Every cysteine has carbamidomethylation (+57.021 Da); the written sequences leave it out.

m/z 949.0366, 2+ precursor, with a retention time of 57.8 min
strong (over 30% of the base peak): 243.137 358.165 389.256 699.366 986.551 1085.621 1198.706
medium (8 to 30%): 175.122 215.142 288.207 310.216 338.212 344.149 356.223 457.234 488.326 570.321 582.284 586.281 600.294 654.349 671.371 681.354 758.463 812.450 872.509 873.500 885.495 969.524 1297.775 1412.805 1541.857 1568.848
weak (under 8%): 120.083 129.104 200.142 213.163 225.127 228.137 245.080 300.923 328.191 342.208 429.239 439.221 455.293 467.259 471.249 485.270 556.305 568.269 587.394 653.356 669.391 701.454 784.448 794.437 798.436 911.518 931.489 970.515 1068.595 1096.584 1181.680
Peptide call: ELIEDVLVNNGNVVTIR
ID confidence: 0.99
Calculated mass: 1896.0316 Da; Mass error: +14.2 ppm; Bond coverage: 14 of 16; Observed mass: 1896.059 Da; Order taken from the database: E1-L2, G11-N12
Marked peaks: {"y1": 175.122, "internal VL": 213.163, "a2": 215.142, "b2-H2O": 225.127, "b2": 243.137, "internal ED": 245.080, "y2": 288.207, "internal DVL": 328.191, "b3-H2O": 338.212, "internal EDV": 344.149, "b3": 356.223, "internal IED": 358.165, "y3": 389.256, "internal IEDV": 457.234, "b4-H2O": 467.259, "internal LIED": 471.249, "b4": 485.270, "y4": 488.326, "b5-H2O": 582.284, "y5": 587.394, "b5": 600.294, "a6": 671.371, "b6-H2O": 681.354, "b6": 699.366, "y7": 758.463, "b7-H2O": 794.437, "b7": 812.450, "y8": 872.509, "b8": 911.518, "y9-NH3": 969.524, "y9": 986.551, "y10-NH3": 1068.595, "y10": 1085.621, "y11-NH3": 1181.680, "y11": 1198.706, "y12": 1297.775, "y13": 1412.805, "y14": 1541.857}

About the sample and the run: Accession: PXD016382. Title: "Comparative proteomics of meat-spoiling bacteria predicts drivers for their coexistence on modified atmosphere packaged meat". Experimental condition: material: bacterial cells; medium: meat simulation medium; time: exponential growth phase. Peptides were produced with trypsin as the protease. How were the spectra acquired? On Q Exactive HF-X, using HCD.